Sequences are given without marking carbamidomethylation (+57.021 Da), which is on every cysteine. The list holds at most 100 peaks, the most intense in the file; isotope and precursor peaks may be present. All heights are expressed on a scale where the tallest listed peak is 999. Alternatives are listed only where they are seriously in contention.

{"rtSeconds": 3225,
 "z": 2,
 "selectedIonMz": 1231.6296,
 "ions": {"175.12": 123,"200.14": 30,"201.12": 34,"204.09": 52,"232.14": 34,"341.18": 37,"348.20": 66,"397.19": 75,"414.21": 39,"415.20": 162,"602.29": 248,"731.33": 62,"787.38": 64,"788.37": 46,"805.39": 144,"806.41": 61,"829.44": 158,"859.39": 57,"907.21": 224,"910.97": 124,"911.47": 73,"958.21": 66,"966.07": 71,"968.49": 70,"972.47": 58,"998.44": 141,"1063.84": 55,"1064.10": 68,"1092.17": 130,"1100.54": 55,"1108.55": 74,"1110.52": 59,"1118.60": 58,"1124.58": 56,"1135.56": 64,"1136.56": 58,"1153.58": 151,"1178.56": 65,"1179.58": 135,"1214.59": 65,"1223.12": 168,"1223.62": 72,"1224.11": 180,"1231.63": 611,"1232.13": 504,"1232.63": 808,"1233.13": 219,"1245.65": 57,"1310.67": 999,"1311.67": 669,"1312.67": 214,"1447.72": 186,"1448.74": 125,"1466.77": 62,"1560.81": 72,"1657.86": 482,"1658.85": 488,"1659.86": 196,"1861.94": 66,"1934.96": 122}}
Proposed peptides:
1) EVWLNYPLHPLQLQEPNTDR, probability 0.99
Monoisotopic mass: 2461.2390 Da; Error: +2.3 ppm; Share of listed intensity explained: 73%; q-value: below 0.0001; Protein match: Ribonuclease 3 (DROSHA, Q9NRR4); Protein positions: 1076-1095
Matched peaks: y11 = 1310.67, precursor++ M+2 = 1232.63, y11 M+1 = 1311.67, precursor++ = 1231.63, precursor++ M+1 = 1232.13, y14 = 1657.86, y5 = 602.29, precursor++ M+3 = 1233.13, y11 M+2 = 1312.67, y12 = 1447.72, precursor-NH3++ M+2 = 1224.11, precursor-NH3++ = 1223.12, b3 = 415.20, y14++ = 829.44, b6 = 805.39, y15++ = 910.97, y1 = 175.12, y16 = 1934.96, b3-H2O = 397.19, y18-H2O++ = 1108.55, y15++ M+1 = 911.47, precursor-NH3++ M+1 = 1223.62, y13 = 1560.81, internal-PLH = 348.20, b6-H2O = 787.38, b9-NH3 = 1135.56, y6 = 731.33, b9-NH3 M+1 = 1136.56, y8 = 972.47, y7 = 859.39, y9 = 1100.54, b6-H2O M+1 = 788.37, internal-WLN = 414.21, a2 = 201.12

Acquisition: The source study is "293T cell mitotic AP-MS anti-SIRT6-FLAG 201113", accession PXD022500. organism=Homo sapiens. Conditions of this sample: strain: HEK293T; material: cells; treatment: paclitaxel (mitotic arrest); time: mitosis; medium: DMEM with 10% fetal bovine serum; extract: anti-FLAG immunoprecipitation, in-gel digest. Peptides were produced with trypsin as the protease. Tandem mass spectra were obtained on Q Exactive HF by means of HCD fragmentation.